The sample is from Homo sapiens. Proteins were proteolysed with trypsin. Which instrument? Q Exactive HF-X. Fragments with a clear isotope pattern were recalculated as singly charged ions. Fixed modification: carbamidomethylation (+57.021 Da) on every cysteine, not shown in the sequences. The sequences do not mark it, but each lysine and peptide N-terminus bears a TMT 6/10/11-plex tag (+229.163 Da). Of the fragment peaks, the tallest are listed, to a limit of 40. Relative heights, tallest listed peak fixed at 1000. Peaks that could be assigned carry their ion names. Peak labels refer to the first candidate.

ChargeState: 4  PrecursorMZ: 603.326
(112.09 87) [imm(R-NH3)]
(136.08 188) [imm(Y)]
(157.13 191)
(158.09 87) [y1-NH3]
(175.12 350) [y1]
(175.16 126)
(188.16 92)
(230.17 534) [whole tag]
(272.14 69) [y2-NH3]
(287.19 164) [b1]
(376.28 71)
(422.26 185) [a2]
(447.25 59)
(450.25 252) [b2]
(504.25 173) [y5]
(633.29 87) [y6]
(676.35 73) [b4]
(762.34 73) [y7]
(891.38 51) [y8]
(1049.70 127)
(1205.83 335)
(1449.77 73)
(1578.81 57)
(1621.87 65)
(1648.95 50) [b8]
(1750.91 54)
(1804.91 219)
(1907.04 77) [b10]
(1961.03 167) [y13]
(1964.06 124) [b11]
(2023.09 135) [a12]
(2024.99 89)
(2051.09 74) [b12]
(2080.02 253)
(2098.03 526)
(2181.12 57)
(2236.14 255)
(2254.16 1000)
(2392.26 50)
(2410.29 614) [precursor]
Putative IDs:
* GYPEEKKEEEGSANR, 0.99
Modifications: only the fixed ones
Calculated mass: 2409.2745 Da
Cleavages seen: 10 of 14
Species: Homo sapiens